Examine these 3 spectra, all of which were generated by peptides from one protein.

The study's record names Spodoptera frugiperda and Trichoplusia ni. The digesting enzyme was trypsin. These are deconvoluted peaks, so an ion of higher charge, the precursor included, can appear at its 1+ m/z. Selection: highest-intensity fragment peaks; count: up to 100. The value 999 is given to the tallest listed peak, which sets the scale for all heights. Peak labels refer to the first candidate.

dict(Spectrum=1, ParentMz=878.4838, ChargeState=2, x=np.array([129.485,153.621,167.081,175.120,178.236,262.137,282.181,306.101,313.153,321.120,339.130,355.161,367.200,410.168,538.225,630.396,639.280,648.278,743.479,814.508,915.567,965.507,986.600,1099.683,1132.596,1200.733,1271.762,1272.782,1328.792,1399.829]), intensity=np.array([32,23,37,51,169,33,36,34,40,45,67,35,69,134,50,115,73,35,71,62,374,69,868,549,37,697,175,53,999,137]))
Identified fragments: 175.120 = y1, 630.396 = y6, 743.479 = y7, 814.508 = y8, 915.567 = y9, 986.600 = y10, 1099.683 = y11, 1200.733 = y12, 1271.762 = y13, 1328.792 = y14, 1399.829 = y15, 339.130 = b4-H2O, 410.168 = b5-H2O, 538.225 = b7-H2O, 639.280 = b8-H2O, 313.153 = internal-GPSA
Peptide call: DGPSAGATIATALASLALR
Conf.: 0.99

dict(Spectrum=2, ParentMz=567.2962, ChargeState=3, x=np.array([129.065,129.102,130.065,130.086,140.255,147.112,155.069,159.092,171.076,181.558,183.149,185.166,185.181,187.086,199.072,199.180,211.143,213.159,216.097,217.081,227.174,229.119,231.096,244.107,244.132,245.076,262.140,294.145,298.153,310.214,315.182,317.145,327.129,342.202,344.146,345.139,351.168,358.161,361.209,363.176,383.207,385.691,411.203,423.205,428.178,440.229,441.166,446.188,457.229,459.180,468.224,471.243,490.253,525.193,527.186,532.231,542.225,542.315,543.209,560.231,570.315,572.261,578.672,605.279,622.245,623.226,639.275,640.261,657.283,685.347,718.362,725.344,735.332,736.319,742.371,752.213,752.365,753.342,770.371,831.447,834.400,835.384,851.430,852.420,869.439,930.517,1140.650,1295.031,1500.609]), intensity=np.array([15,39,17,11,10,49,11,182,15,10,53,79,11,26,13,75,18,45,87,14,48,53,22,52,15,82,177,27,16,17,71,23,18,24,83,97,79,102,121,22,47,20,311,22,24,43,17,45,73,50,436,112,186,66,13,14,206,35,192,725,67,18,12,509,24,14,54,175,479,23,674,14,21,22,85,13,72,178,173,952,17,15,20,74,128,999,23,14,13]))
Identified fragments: 147.112 = y1, 262.140 = y2, 361.209 = y3, 490.253 = y4, 605.279 = y5, 718.362 = y6, 831.447 = y7, 930.517 = y8, 1140.650 = y10, 216.097 = b2, 317.145 = b3, 446.188 = b4, 560.231 = b5, 657.283 = b6, 770.371 = b7, 869.439 = b8, 129.102 = y1-H2O, 130.086 = y1-NH3, 244.132 = y2-H2O, 351.168 = y6-NH3^2, 199.072 = b2-NH3, 428.178 = b4-H2O, 542.225 = b5-H2O, 543.209 = b5-NH3, 639.275 = b6-H2O, 640.261 = b6-NH3, 752.365 = b7-H2O, 753.342 = b7-NH3, 851.430 = b8-H2O, 852.420 = b8-NH3, 742.371 = a7, 183.149 = internal-PL-CO, 185.166 = internal-LV-CO, 199.180 = internal-LI-CO, 211.143 = internal-PL, 213.159 = internal-LV, 217.081 = internal-DE-CO, 227.174 = internal-LI, 229.119 = internal-ID, 231.096 = internal-TE, 245.076 = internal-DE, 310.214 = internal-PLV, 327.129 = internal-NTE-H2O, 342.202 = internal-LID, 344.146 = internal-DEV, 345.139 = internal-NTE, 358.161 = internal-IDE, 457.229 = internal-IDEV, 459.180 = internal-NTEN, 471.243 = internal-LIDE
Peptide call: TNTENPLVLIDEVDK
Conf.: 0.99

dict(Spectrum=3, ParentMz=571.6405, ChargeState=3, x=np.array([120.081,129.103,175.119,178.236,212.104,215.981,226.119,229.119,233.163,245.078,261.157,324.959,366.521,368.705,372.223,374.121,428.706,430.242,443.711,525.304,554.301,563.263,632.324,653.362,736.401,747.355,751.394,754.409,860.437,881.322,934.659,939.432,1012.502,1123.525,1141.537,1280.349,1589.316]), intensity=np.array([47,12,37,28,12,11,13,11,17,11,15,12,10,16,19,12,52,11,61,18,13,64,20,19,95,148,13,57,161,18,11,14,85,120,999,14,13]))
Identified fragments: 261.157 = y2, 632.324 = y5, 747.355 = y6, 860.437 = y7, 525.304 = b5, 653.362 = b6, 754.409 = b7, 129.103 = y1-H2O, 736.401 = b7-H2O, 374.121 = internal-DEE
Peptide call: VPQTVQTVIDEELNK
Conf.: 0.99

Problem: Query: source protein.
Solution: Lon protease homolog, mitochondrial (LOC113493795, A0A7E5VH18, Trichoplusia ni).

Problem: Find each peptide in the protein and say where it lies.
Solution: VPQTVQTVIDEELNK (434-448), TNTENPLVLIDEVDK (584-598), DGPSAGATIATALASLALR (854-872).

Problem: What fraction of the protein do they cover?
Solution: Out of 957 residues, 49; that is 5%.